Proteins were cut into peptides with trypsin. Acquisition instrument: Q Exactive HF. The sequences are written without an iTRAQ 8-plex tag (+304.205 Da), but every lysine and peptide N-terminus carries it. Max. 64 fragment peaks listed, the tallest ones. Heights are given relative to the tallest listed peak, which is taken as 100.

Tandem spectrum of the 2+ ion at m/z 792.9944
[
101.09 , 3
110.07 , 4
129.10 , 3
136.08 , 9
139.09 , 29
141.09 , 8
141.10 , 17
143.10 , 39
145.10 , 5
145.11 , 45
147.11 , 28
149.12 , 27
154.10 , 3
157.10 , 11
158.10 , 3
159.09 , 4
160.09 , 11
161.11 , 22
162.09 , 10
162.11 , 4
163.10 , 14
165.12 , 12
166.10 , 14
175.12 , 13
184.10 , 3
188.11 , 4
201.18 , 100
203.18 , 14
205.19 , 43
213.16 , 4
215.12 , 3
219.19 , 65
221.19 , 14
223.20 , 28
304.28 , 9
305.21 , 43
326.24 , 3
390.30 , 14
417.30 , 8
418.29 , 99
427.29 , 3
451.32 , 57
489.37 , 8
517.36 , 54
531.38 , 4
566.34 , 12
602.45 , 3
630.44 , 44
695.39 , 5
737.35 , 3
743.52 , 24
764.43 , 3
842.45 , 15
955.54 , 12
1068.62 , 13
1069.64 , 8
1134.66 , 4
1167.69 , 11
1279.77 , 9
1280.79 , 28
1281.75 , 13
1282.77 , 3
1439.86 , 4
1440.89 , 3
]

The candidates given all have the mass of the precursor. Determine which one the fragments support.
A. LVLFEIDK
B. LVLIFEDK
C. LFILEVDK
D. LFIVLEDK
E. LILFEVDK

Answer: B
Matched b and y ions stand at 9 for A, 12 for B, 5 for C, 6 for D and 6 for E.

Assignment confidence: 0.99
Fragment ions:
305.21  cleaved tag
326.24  internal VLI
390.30  a1
418.29  b1
451.32  y1
489.37  a2
517.36  b2
566.34  y2
602.45  a3
630.44  b3
695.39  y3
743.52  b4
842.45  y4
955.54  y5
1068.62  y6
1134.66  b7
1167.69  y7